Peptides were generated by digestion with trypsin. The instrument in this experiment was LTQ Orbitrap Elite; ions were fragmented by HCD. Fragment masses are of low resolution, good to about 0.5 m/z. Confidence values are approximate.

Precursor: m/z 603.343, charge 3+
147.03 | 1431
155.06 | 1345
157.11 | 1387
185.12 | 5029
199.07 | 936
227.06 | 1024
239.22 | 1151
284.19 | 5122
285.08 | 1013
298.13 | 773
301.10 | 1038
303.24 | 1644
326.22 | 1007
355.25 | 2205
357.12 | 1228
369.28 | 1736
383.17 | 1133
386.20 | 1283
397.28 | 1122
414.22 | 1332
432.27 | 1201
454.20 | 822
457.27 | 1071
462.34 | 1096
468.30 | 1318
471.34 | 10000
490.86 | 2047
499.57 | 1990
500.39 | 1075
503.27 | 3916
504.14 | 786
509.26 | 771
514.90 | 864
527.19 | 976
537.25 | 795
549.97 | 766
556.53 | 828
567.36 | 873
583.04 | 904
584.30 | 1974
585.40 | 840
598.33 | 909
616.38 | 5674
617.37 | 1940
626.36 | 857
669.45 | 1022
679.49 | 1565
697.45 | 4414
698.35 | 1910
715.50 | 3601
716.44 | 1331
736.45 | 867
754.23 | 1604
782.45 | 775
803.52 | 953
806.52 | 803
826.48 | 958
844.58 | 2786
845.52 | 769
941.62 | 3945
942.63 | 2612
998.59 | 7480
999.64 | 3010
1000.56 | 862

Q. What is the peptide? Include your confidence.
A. IAVIAGDGIGPEVIAEGVK
Probability correct: 99%

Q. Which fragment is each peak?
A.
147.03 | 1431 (y1)
155.06 | 1345 (unknown)
157.11 | 1387 (a2)
185.12 | 5029 (b2)
199.07 | 936 (unknown)
227.06 | 1024 (unknown)
239.22 | 1151 (unknown)
284.19 | 5122 (b3)
285.08 | 1013 (unknown)
298.13 | 773 (unknown)
301.10 | 1038 (unknown)
303.24 | 1644 (y3)
326.22 | 1007 (unknown)
355.25 | 2205 (unknown)
357.12 | 1228 (unknown)
369.28 | 1736 (a4)
383.17 | 1133 (unknown)
386.20 | 1283 (unknown)
397.28 | 1122 (b4)
414.22 | 1332 (y4-H2O)
432.27 | 1201 (y4)
454.20 | 822 (unknown)
457.27 | 1071 (unknown)
462.34 | 1096 (unknown)
468.30 | 1318 (b5)
471.34 | 10000 (y9(2+))
490.86 | 2047 (unknown)
499.57 | 1990 (unknown)
500.39 | 1075 (unknown)
503.27 | 3916 (y5)
504.14 | 786 (y5+i)
509.26 | 771 (unknown)
514.90 | 864 (unknown)
527.19 | 976 (unknown)
537.25 | 795 (unknown)
549.97 | 766 (unknown)
556.53 | 828 (y11(2+))
567.36 | 873 (unknown)
583.04 | 904 (unknown)
584.30 | 1974 (unknown)
585.40 | 840 (unknown)
598.33 | 909 (unknown)
616.38 | 5674 (y6)
617.37 | 1940 (y6+i)
626.36 | 857 (unknown)
669.45 | 1022 (a8)
679.49 | 1565 (unknown)
697.45 | 4414 (b8)
698.35 | 1910 (b8+i)
715.50 | 3601 (y7)
716.44 | 1331 (y7+i)
736.45 | 867 (unknown)
754.23 | 1604 (unknown)
782.45 | 775 (unknown)
803.52 | 953 (unknown)
806.52 | 803 (unknown)
826.48 | 958 (y8-H2O)
844.58 | 2786 (y8)
845.52 | 769 (y8+i)
941.62 | 3945 (y9)
942.63 | 2612 (y9+i)
998.59 | 7480 (y10)
999.64 | 3010 (y10+i)
1000.56 | 862 (unknown)

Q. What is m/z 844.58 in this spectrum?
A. Peak at m/z 844.58, assigned y8: the last 8 residues (EVIAEGVK), charge 1+.

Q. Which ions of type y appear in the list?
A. y1, y3, y4, y5, y6, y7, y8, y9, y10 and y11.

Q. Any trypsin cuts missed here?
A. Zero.

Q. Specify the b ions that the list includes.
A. b2, b3, b4, b5 and b8.